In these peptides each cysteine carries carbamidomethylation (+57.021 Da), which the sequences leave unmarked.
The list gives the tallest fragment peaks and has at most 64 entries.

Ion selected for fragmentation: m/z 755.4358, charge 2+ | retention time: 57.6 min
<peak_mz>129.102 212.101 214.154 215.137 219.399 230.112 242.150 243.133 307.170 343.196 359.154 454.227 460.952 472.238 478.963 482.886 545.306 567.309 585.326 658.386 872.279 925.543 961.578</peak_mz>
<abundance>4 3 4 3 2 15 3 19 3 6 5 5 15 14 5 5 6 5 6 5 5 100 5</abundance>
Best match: LETQLPAVLAQQAK
Estimated confidence: probable
Chemical formula: C67H116N18O21
Share of listed intensity explained: 83%
Backbone bonds with an ion: 5 of 13
Marked peaks: 545.306 (y5), 658.386 (y6), 925.543 (y9), 243.133 (b2), 472.238 (b4), 585.326 (b5), 129.102 (y1-H2O), 454.227 (b4-H2O), 567.309 (b5-H2O), 215.137 (a2), 212.101 (internal TQ-H2O), 214.154 (internal QL-CO), 230.112 (internal TQ), 242.150 (internal QL), 343.196 (internal TQL), 359.154 (internal ETQ)

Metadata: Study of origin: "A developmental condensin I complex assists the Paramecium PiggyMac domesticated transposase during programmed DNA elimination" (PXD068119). The sample comes from Paramecium tetraurelia. Enzyme: trypsin. Instrument: timsTOF Pro 2.